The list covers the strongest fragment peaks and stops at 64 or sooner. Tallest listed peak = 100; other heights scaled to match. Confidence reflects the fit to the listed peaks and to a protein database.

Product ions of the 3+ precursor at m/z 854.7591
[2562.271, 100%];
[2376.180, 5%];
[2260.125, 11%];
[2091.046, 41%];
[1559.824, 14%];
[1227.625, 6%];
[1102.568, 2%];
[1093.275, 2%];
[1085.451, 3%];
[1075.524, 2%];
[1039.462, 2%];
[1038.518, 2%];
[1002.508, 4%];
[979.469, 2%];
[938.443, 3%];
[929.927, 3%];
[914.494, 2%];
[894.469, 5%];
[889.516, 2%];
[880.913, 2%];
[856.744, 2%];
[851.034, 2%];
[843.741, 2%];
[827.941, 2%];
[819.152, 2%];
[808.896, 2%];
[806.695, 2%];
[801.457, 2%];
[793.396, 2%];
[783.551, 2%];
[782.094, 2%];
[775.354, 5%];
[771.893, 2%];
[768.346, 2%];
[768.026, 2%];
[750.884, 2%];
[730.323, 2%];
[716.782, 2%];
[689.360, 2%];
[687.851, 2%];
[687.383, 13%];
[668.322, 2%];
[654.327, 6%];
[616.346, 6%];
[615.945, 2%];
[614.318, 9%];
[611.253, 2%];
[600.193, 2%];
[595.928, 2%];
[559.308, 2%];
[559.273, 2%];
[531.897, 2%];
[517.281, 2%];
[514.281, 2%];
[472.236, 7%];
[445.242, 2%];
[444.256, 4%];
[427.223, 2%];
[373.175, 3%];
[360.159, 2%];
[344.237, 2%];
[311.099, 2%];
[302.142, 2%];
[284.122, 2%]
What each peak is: 616.346 -> y5, 687.383 -> y6, 914.494 -> y8, 1227.625 -> y11, 614.318 -> y11++, 687.851 -> y12++, 1559.824 -> y14, 894.469 -> y16++, 1002.508 -> y18++, 2091.046 -> y19, 1102.568 -> y20++, 2376.180 -> y22, 472.236 -> b5, 559.273 -> b6, 775.354 -> b8, 668.322 -> b13++, 938.443 -> b18++, 2260.125 -> b22, 771.893 -> y14-NH3++, 827.941 -> y15-H2O++, 284.122 -> b3-H2O, 929.927 -> b18-NH3++, 2562.271 -> precursor, 373.175 -> internal-SDGI
Best candidate: VSDGISSEDIGKFPSENIAEAIQR
Certainty: confident, 99%
PTMs: none
Theoretical neutral mass: 2561.2609 Da
Cleavages seen: 12 of 23
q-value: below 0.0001
From protein: TonB-dependent receptor (CCNA_00573, A0A0H3C423)
Species: Caulobacter vibrioides
Measured neutral mass: 2561.255 Da
Order not shown by the fragments: V1-S2, D3-G4, S7-E8, D9-I10, G11-K12, P14-E16, N17-I18, E20-I22, Q23-R24

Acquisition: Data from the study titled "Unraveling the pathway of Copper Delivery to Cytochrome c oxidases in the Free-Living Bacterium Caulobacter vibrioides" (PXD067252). Sample organism: Caulobacter vibrioides NA1000. The peptides come from proteins digested with trypsin. The spectra were recorded on timsTOF Pro.